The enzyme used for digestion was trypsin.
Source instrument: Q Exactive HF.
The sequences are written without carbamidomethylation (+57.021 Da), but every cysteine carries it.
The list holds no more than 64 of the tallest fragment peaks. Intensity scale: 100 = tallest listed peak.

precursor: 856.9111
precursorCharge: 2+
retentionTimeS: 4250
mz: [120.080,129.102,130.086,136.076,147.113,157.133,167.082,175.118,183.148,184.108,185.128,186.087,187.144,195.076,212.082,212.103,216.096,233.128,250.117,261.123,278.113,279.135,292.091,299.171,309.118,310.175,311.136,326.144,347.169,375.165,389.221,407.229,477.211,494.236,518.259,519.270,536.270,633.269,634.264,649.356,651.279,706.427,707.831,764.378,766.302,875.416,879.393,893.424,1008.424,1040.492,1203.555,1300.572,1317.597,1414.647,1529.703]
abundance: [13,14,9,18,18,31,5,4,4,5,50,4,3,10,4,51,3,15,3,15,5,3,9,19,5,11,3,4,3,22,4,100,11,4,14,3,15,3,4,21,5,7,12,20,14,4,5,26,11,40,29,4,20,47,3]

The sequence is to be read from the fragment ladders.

The precursor has m/z 856.9111 and charge 2+, which gives a neutral mass of 1711.808 Da.

The y-ion series, read from the C-terminus, with a start of 19.018 (water plus a proton):
y1 147.113: +128.095 = K
y2 310.175: +163.062 = Y
y3 407.229: +97.054 = P
y4 536.270: +129.041 = E
y5 649.356: +113.086 = L/I
y6 764.378: +115.022 = D
y7 893.424: +129.046 = E
y8 1040.492: +147.068 = F
y9 1203.555: +163.063 = Y
y10 1317.597: +114.042 = N
y11 1414.647: +97.050 = P
From the last y ion to the whole peptide (MH+): 298.17 = residues left unassigned

We read the b series from the N-terminus, starting from a proton (1.007):
b2 185.128: +184.121 = perhaps A + L/I (order unknown)
b3 299.171: +114.043 = N

Together the steps give {184.121}NPNYFEDLEPYK, with each open stretch written as its mass. L stands for leucine or isoleucine, which have the same mass.

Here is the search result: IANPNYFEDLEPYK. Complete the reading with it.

184.121 = IA (calculated 184.121)
Peptide mass: 1711.809 Da (calculated).

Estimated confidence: 0.99
Ion assignments:
y3+: 407.229
int NP: 212.103
b2+: 185.128
y11+: 1414.647
y8+: 1040.492
a2+: 157.133
y9+: 1203.555
y7+: 893.424
int PNY: 375.165
y5+: 649.356
y6+: 764.378
y10+: 1317.597
b3+: 299.171
y1+: 147.113
imm Y: 136.076
int PY: 261.123
int PY-CO: 233.128
y4+: 536.270
y1-H2O+: 129.102
int PNYFED: 766.302
y4-H2O+: 518.259
imm F: 120.080
y11++: 707.831
y2+: 310.175
y1-NH3+: 130.086
int PNYFE: 651.279
int NP-CO: 184.108
int NY: 278.113
int AN: 186.087
y10-NH3+: 1300.572
y7-H2O+: 875.416
int NPN: 326.144
int YF: 311.136
int NY-CO: 250.117